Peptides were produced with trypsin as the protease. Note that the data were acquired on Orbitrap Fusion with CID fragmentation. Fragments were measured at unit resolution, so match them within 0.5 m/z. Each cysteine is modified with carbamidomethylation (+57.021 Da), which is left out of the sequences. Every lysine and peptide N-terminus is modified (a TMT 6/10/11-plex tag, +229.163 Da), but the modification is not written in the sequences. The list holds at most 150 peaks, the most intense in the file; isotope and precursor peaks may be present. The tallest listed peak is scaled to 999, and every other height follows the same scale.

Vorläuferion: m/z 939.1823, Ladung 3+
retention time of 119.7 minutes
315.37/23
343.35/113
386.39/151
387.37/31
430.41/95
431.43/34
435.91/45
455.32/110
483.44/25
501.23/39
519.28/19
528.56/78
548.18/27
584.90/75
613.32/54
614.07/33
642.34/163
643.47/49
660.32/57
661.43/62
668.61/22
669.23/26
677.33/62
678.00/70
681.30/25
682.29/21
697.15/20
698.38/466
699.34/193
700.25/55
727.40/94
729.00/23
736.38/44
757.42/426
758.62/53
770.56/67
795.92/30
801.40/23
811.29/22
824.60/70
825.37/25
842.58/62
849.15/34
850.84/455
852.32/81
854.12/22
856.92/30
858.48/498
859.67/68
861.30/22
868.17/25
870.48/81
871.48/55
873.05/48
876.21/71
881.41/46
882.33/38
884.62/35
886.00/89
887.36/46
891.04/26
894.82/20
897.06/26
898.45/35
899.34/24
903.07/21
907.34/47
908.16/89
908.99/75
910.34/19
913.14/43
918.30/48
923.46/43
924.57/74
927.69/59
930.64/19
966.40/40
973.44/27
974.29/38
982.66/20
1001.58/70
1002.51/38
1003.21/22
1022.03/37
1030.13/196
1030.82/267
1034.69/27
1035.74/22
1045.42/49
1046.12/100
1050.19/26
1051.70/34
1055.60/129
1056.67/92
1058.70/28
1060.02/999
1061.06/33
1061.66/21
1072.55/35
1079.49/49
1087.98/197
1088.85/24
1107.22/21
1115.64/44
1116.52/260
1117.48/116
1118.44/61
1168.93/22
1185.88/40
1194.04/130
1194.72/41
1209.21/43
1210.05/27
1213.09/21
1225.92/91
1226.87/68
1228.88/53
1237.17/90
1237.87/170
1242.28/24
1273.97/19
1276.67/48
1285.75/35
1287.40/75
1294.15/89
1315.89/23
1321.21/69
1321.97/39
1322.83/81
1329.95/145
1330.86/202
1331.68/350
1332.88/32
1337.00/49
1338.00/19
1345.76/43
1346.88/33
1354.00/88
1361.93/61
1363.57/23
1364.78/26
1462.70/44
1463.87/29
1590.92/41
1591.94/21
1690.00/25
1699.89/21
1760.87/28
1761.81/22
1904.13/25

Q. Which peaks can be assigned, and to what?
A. 698.38 -> y4, 1055.60 -> y5 +K, 1225.92 -> y7 +GL, 1354.00 -> y8 +Q, 727.40 -> y9++ +V, 770.56 -> y10++ +S, 1699.89 -> y11 +C, 850.84 -> y11++, 908.16 -> y12++ +D, 1030.13 -> y14++ +LM, 1087.98 -> y15++ +D, 1194.04 -> y17++ +PD, 1237.17 -> y18++ +S, 343.35 -> b1 +I, 430.41 -> b2 +S, 642.34 -> b4 +PD, 757.42 -> b5 +D, 870.48 -> b6 +L, 1001.58 -> b7 +M, 1116.52 -> b8 +D, 1276.67 -> b9 +C, 1363.57 -> b10 +S, 1462.70 -> b11 +V, 1760.87 -> b14 +QGL, 1060.02 -> b15++ +K, 858.48 -> b17+++ +PK, 431.43 -> b2 isotope, 643.47 -> b4 isotope, 699.34 -> y4 isotope, 871.48 -> b6 isotope, 1002.51 -> b7 isotope, 1056.67 -> y5 isotope, 1117.48 -> b8 isotope, 1226.87 -> y7 isotope, 1463.87 -> b11 isotope, 1761.81 -> b14 isotope

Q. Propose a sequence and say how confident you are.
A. {"ISPDDLMDCSVQGLKPKPQ": "almost certain"}

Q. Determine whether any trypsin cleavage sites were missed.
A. No missed sites.

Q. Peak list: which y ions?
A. y4, y5, y7, y8, y9, y10, y11, y12, y14, y15, y17 and y18.

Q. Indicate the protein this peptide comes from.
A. MYND-type domain-containing protein (PAPYR_4119, A0ABQ8UKJ1), residues 388 to 406.

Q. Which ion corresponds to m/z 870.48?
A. It is b6 at m/z 870.48: the first 6 residues (ISPDDL), charge 1+.